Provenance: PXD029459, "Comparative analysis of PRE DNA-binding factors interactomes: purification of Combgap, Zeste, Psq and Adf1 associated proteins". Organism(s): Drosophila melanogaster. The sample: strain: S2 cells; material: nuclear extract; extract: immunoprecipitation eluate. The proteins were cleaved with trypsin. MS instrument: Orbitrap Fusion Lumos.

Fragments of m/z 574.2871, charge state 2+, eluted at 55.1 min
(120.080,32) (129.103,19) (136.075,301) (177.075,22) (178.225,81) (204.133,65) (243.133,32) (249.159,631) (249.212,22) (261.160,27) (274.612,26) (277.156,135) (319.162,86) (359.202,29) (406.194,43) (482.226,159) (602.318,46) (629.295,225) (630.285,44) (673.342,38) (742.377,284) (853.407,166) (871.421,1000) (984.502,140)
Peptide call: YIELFYDGK
Reliability: very high
Not ruled out: none found
Mods: none | Calculated mass: 1146.5597 Da | Precursor mass error: -0.1 ppm | Cleavages seen: 7 of 8 | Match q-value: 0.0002 | Source protein: Glorund, isoform D (glo, A0ACD4DAT6) | Protein positions: 548-556 | Neutral mass: 1146.560 Da
Assigned peaks:
y7: 871.421
a2: 249.159
Y immonium: 136.075
y6: 742.377
y5: 629.295
y7-H2O: 853.407
y4: 482.226
y8: 984.502
b2: 277.156
y3: 319.162
y2: 204.133
b3: 406.194
F immonium: 120.080
internal-IE: 243.133
internal-LF: 261.160
y1-H2O: 129.103